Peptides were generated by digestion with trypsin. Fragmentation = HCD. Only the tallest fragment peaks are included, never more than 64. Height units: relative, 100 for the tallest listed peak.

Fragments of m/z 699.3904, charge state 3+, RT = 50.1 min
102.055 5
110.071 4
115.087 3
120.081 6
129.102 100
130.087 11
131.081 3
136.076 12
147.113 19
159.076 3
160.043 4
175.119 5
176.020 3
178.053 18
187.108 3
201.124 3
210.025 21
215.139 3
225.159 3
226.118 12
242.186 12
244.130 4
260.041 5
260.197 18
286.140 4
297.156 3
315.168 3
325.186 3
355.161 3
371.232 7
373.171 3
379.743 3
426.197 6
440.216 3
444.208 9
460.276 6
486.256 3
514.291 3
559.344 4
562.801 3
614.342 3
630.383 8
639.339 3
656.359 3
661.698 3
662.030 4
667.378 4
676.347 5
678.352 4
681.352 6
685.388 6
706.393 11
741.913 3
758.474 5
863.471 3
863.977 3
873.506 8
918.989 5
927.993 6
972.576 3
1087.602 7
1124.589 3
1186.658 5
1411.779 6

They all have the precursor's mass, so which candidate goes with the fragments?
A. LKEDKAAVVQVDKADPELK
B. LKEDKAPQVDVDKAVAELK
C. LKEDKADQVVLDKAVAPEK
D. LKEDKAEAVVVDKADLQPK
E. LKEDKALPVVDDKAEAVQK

Answer: B (LKEDKAPQVDVDKAVAELK). Ion types: b and y; matched: 13 for A, 23 for B, 12 for C, 11 for D and 11 for E.

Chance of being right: 0.99
Explained peaks:
imm E: 102.055
y1-H2O: 129.102
y1-NH3: 130.087
y1: 147.113
b2-NH3: 225.159
b2: 242.186
y2: 260.197
internal APQ: 297.156
internal DKA: 315.168
internal PQV: 325.186
internal KED-H2O: 355.161
b3: 371.232
internal KED: 373.171
y7++: 379.743
internal PQVD: 440.216
internal EDKA: 444.208
y4: 460.276
b4: 486.256
y5: 559.344
b10++: 562.801
y6: 630.383
y18+++: 661.698
y18+++ isotope: 662.030
b6-H2O: 667.378
b6: 685.388
y13++: 706.393
y14++: 741.913
y7: 758.474
y16++: 863.471
y16++ isotope: 863.977
y8: 873.506
b17++: 918.989
y17++: 927.993
y9: 972.576
y10: 1087.602
b10: 1124.589
y11: 1186.658
y13: 1411.779